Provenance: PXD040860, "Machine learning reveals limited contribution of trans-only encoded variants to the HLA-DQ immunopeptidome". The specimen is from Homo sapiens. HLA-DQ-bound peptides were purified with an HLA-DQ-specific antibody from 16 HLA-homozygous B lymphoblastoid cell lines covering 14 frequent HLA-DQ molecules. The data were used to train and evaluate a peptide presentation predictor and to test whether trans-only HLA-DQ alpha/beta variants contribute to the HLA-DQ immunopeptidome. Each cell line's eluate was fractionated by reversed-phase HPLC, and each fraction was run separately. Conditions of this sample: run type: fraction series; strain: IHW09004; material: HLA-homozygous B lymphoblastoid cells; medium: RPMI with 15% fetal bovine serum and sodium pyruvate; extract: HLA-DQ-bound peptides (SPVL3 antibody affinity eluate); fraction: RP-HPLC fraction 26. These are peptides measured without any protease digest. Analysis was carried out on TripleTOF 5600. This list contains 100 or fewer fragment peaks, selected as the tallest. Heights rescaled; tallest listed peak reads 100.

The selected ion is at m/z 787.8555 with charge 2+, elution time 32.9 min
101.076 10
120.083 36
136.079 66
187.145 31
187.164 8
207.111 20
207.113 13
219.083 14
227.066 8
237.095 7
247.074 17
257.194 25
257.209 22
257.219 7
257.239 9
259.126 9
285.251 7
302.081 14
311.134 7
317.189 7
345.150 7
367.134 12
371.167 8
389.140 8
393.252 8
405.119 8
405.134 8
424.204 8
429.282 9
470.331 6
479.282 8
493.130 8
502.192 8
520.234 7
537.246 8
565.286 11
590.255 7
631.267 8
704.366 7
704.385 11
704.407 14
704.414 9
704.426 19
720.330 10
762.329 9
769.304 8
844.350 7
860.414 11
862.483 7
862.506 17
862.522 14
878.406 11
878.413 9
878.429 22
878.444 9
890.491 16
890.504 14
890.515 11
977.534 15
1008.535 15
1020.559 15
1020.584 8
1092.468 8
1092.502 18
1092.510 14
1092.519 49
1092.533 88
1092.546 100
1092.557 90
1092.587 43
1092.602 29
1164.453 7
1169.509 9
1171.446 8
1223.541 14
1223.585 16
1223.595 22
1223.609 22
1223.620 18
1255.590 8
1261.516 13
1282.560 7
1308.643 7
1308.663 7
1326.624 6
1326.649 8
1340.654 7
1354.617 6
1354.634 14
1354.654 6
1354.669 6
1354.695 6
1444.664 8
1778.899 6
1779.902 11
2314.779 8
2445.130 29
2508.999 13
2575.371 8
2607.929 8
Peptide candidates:
- TLVRSFWSDMMDS 99%
Formula: C68H103N17O22S2; Monoisotopic mass: 1573.6905 Da; Precursor mass error: +3.8 ppm; Bonds covered: 7 of 12; Source protein: Transmembrane protein 59 (TMEM59, Q9BXS4); Order not fixed by the main ion series: T1-V3, R4-F6, D12-S13
Annotation: 120.083 immonium F | 187.145 a2 | 631.267 y10 2+ | 704.407 b6 | 862.506 a7 | 890.491 b7 | 977.534 b8 | 1092.546 b9 | 1223.585 b10 | 1261.516 y10 | 1326.649 a11 | 1354.634 b11